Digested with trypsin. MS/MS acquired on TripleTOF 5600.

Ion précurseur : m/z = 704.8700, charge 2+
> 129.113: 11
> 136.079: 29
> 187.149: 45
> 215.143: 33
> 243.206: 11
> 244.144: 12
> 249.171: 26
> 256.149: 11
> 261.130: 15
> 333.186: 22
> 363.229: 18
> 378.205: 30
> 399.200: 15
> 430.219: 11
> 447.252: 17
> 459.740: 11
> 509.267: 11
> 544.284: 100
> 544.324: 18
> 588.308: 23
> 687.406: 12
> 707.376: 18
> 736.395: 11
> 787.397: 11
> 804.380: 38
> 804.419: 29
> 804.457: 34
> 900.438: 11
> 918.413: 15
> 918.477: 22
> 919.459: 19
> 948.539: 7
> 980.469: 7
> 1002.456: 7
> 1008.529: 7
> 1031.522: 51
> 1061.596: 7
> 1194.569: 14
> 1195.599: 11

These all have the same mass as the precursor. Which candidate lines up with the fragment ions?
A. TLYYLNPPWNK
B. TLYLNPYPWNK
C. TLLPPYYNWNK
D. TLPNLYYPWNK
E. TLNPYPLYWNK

The answer is B.

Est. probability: 99%
Fragment assignments:
  136.079 Imm-Y
  187.149 a2
  215.143 b2
  261.130 int. PY
  378.205 b3
  430.219 y3-NH3
  447.252 y3
  459.740 y7++
  544.284 y4
  588.308 b5-NH3
  707.376 y5
  787.397 y6-NH3
  804.419 y6
  918.477 y7
  1031.522 y8
  1194.569 y9